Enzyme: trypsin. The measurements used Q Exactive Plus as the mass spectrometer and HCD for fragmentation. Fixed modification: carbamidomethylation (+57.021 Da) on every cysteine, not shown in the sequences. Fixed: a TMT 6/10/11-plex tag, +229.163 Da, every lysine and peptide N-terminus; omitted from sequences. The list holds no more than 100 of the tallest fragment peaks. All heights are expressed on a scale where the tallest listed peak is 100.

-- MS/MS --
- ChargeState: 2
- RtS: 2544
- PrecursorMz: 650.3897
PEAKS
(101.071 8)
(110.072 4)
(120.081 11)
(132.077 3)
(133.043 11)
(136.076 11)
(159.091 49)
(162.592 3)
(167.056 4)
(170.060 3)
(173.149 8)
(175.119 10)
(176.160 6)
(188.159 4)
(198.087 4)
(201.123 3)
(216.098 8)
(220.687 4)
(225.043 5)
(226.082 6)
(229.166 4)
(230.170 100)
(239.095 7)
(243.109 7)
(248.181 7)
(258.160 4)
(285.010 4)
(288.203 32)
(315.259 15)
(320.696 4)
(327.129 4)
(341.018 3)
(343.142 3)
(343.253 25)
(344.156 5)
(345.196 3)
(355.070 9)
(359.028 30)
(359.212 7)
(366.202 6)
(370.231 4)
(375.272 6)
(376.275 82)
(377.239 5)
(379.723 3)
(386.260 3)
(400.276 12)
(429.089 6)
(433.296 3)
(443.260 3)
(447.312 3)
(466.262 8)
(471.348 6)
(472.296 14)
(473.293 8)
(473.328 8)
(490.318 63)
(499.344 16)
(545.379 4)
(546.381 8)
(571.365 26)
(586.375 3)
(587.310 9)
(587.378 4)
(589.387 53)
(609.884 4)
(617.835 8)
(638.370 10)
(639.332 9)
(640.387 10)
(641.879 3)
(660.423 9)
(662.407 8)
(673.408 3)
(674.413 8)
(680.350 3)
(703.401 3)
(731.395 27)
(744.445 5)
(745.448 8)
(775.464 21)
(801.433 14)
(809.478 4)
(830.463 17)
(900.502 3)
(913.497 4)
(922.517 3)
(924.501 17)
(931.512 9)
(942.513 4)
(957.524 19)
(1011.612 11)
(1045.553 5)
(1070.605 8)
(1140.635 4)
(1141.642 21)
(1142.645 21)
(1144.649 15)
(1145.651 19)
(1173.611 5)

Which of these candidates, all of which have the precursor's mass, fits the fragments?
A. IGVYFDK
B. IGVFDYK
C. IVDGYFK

Chosen: A (IGVYFDK). b and y ion matches: 11 for A, 8 for B and 4 for C.

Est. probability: 0.99
Matched peaks:
120.081 imm(F)
136.076 imm(Y)
230.170 intact tag
315.259 a1
343.253 b1
376.275 y1
400.276 b2
471.348 a3
473.293 y2-H2O
499.344 b3
638.370 y3
641.879 p-NH3²⁺
662.407 b4
801.433 y4
809.478 b5
900.502 y5
924.501 b6
957.524 y6